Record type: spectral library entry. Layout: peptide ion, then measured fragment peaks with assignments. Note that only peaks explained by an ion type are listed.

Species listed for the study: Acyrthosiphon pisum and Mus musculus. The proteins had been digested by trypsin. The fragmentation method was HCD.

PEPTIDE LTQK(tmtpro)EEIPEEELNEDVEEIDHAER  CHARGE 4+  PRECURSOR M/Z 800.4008
• 1456.640/0.380 = y12 isotope
• 1455.637/0.315 = y12
• 1342.596/0.228 = y11 isotope
• 1341.594/0.227 = y11
• 1212.551/0.420 = y10
• 1146.672/0.404 = b7
• 1097.525/0.386 = y9
• 1033.587/0.319 = b6
• 1026.955/0.229 = y17^2
• 1018.448/0.195 = y17-NH3^2
• 998.456/0.755 = y8
• 869.412/0.558 = y7
• 816.431/0.338 = b11^2 isotope
• 815.930/0.276 = b11^2
• 775.501/0.208 = b4
• 740.369/0.417 = y6
• 627.286/0.571 = y5
• 598.273/0.235 = int PEEEL
• 573.839/0.289 = b7^2
• 517.297/0.625 = b6^2
• 512.258/1.000 = y4
• 485.189/0.542 = int PEEE
• 452.775/0.363 = b5^2
• 443.770/0.406 = b5-H2O^2
• 375.199/0.248 = y3
• 356.146/0.403 = int PEE
• 305.215/0.225 = whole tag
• 175.119/0.521 = y1
• 110.071/0.935 = imm(H)
Confidence: 99%

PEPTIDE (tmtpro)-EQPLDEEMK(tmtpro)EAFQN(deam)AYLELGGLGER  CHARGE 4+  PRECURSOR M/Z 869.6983
• 1292.651/0.156 = y12
• 1185.597/0.158 = b15^2
• 1177.625/0.147 = y11
• 1150.070/0.138 = b14^2
• 1145.568/0.112 = b7
• 1106.583/0.275 = y10
• 1028.532/0.144 = b12^2
• 954.997/0.384 = b11^2
• 943.522/0.278 = y9
• 919.479/0.239 = b10^2
• 887.482/0.182 = b5
• 854.959/0.293 = b9^2
• 830.437/0.459 = y8
• 772.452/0.226 = b4
• 701.394/0.418 = y7
• 588.311/0.520 = y6
• 562.353/0.108 = int K(tmtpro)E
• 562.316/0.687 = b2
• 531.289/0.176 = y5
• 434.258/0.111 = b1
• 326.171/0.184 = int PLD
• 305.215/0.253 = whole tag
• 245.076/0.155 = int DE
• 244.093/0.151 = int QN(deam)
• 243.134/0.107 = int LE
• 215.139/0.196 = int LE-CO
• 211.144/0.159 = int PL
• 183.149/0.204 = int PL-CO
• 175.119/0.397 = y1
• 136.076/0.646 = imm(Y)
• 120.081/1.000 = imm(F)
Confidence: 90%
Not ruled out: (tmtpro)-EQPLDEEMK(tmtpro)EAFQNAYLELGGLGER as its M+1 isotope (5%)

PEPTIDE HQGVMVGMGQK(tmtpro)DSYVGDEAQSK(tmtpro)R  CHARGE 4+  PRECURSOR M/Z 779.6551
• 1543.802/0.052 = y11
• 1347.685/0.038 = y19^2
• 1293.708/0.047 = y9
• 1232.642/0.075 = y17^2
• 1194.641/0.100 = y8
• 1138.612/0.050 = y15^2
• 1022.592/0.071 = y6
• 993.516/0.062 = y22^3
• 950.830/0.262 = y21^3
• 898.799/0.160 = y19^3
• 855.119/0.116 = y18^3
• 829.919/0.049 = y12^2
• 822.096/0.233 = y17^3
• 803.089/0.036 = y16^3
• 775.400/0.034 = p-NH3^4
• 772.405/0.145 = y11^2
• 759.409/0.081 = y15^3
• 652.323/0.077 = b6
• 647.358/0.042 = y9^2
• 597.823/0.042 = y8^2
• 553.255/0.087 = b5
• 511.799/0.199 = y6^2
• 447.278/0.085 = y5^2
• 422.215/0.128 = b4
• 394.220/0.072 = a4
• 323.146/0.071 = b3
• 305.214/0.035 = whole tag
• 305.136/0.047 = b3-H2O
• 288.138/0.058 = int GVM
• 285.156/0.090 = int QGV
• 266.125/0.393 = b2
• 249.098/0.261 = b2-NH3
• 248.114/0.067 = b2-H2O
• 186.087/0.047 = int QG
• 175.119/0.077 = y1
• 110.071/1.000 = imm(H)
Confidence: 99%

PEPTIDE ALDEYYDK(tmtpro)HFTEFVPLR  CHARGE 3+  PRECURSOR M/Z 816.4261
• 1302.656/0.110 = b8
• 1145.612/0.548 = y9
• 1132.576/0.162 = y15^2 isotope
• 1132.073/0.099 = y15^2
• 1010.547/0.215 = y13^2 isotope
• 1010.037/0.094 = y13^2
• 1008.553/0.960 = y8
• 929.008/0.248 = y12^2 isotope
• 928.507/0.165 = y12^2
• 874.466/0.071 = int YYDK(tmtpro)
• 861.484/1.000 = y7
• 847.475/0.208 = y11^2 isotope
• 846.974/0.142 = y11^2
• 789.962/0.230 = y10^2 isotope
• 789.461/0.181 = y10^2
• 760.437/0.299 = y6
• 720.361/0.095 = b9^2
• 711.402/0.169 = int YDK(tmtpro)
• 631.394/0.344 = y5
• 573.309/0.085 = y9^2
• 548.337/0.136 = int DK(tmtpro)
• 484.325/0.135 = y4
• 429.199/0.192 = b4
• 408.141/0.137 = int DEY
• 401.204/0.095 = a4
• 385.256/0.472 = y3
• 378.166/0.077 = int FTE
• 368.230/0.324 = y3-NH3
• 358.161/0.078 = int LDE
• 305.215/0.309 = whole tag
• 300.156/0.430 = b3
• 285.135/0.100 = int HF
• 245.077/0.336 = int DE
• 229.119/0.127 = int LD
• 211.144/0.086 = int PL
• 201.123/0.073 = int LD-CO
• 185.129/0.319 = b2
• 183.149/0.110 = int PL-CO
• 175.119/0.619 = y1
• 158.093/0.066 = y1-NH3
• 157.134/0.682 = a2
• 136.076/0.445 = imm(Y)
• 120.081/0.295 = imm(F)
• 110.071/0.900 = imm(H)
Confidence: 99%

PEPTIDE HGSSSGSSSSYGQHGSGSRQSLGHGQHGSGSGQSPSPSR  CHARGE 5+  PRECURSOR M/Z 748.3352
• 1240.565/0.053 = y13
• 1209.478/0.072 = b13
• 1103.508/0.309 = y12
• 1046.486/0.148 = y11
• 960.110/0.137 = y29^3 isotope
• 959.776/0.053 = y29^3
• 959.454/0.131 = y10
• 905.756/0.232 = y28^3 isotope
• 905.423/0.094 = y28^3
• 902.434/0.059 = y9
• 861.331/0.076 = b10
• 844.062/0.255 = y26^3 isotope
• 843.727/0.125 = y26^3
• 843.322/0.095 = b10-H2O
• 833.699/0.098 = b26^3 isotope
• 833.368/0.043 = b26^3
• 815.400/0.095 = y8
• 798.375/0.240 = y8-NH3
• 798.041/0.094 = y25^3
• 758.379/0.050 = y7
• 756.290/0.059 = b9-H2O
• 745.532/0.073 = p-NH3^5 3rd isotope
• 745.332/0.135 = p-NH3^5 2nd isotope
• 745.132/0.159 = p-NH3^5 isotope
• 744.932/0.107 = p-NH3^5
• 713.326/0.045 = y15^2
• 687.268/0.041 = b8
• 669.258/0.043 = b8-H2O
• 630.321/0.180 = y6
• 620.787/0.123 = y13^2
• 600.237/0.062 = b7
• 582.226/0.048 = b7-H2O
• 543.289/0.296 = y5
• 513.205/0.055 = b6
• 446.236/0.045 = y4
• 422.165/0.041 = b10-H2O^2
• 359.204/0.061 = y3
• 342.178/0.042 = y3-NH3
• 282.120/0.054 = b3
• 272.148/0.043 = y5^2
• 195.088/0.311 = b2
• 175.119/0.042 = y1
• 167.093/0.065 = a2
• 136.076/0.235 = imm(Y)
• 110.071/1.000 = imm(H)
Confidence: 99%